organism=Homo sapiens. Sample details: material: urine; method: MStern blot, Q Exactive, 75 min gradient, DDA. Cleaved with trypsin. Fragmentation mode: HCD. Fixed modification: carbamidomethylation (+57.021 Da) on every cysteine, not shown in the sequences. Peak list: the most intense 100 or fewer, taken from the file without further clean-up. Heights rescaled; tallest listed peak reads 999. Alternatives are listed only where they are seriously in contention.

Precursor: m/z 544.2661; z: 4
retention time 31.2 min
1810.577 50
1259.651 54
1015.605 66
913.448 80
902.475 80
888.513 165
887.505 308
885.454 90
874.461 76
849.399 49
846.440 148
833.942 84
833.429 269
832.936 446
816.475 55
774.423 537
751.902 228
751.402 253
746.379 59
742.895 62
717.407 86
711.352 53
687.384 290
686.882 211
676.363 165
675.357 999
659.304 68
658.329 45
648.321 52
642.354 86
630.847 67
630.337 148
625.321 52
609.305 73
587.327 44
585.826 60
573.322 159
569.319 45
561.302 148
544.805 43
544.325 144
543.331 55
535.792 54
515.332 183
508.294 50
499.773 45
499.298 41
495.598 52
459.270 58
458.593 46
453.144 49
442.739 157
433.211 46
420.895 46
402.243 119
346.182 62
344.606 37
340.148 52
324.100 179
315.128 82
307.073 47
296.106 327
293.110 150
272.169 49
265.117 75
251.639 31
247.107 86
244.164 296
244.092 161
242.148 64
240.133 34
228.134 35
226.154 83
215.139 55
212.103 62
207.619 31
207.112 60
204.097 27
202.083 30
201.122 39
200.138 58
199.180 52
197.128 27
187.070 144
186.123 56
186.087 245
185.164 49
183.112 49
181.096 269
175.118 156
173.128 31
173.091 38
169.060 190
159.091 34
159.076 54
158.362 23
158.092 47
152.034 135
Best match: GQYCYELDEKAVRPGYPK isolated at M+1
Estimated confidence: 0.90
Mods: only the fixed ones
Elemental formula: C97H145N25O30S
Monoisotopic mass: 2172.0310 Da
Backbone bonds with an ion: 11 of 17
Source protein: Vitronectin (VTN, P04004)
Species: Homo sapiens
Identified fragments:
  158.092 a(2)
  169.060 b(2)-NH3
  186.087 b(2)
  226.154 y(2)-H2O
  244.164 y(2)
  453.144 internal CYE
  561.302 y(5)
  630.337 y(11) 2+
  686.882 y(12) 2+
  687.384 y(12) 2+ isotope
  717.407 y(6)
  742.895 y(13)-NH3 2+
  751.402 y(13) 2+
  751.902 y(13) 2+ isotope
  816.475 y(7)
  832.936 y(14) 2+
  887.505 y(8)
  888.513 y(8) isotope
  1015.605 y(9)
  1259.651 y(11)